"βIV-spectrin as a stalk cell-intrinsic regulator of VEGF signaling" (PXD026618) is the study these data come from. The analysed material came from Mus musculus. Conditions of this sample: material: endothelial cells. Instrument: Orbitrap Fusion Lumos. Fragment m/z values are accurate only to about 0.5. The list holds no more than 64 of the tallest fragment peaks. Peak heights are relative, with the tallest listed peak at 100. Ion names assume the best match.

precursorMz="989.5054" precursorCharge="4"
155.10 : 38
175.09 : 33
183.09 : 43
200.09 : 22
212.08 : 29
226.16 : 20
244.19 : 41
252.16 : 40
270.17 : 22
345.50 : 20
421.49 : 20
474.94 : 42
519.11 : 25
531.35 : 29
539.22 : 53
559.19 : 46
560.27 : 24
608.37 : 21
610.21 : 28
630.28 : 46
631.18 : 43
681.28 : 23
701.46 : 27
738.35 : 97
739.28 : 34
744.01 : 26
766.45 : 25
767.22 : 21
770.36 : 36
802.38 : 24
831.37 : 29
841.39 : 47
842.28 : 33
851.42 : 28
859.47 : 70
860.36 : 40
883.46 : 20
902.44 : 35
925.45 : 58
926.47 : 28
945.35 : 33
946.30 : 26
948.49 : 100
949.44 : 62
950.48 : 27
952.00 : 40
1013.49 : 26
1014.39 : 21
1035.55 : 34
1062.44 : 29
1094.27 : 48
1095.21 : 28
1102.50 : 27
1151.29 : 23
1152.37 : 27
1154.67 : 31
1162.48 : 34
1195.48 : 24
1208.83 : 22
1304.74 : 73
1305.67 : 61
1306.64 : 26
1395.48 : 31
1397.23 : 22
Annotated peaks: no ion series assigned
Assignment: not identified
Neutral mass: 3953.992 Da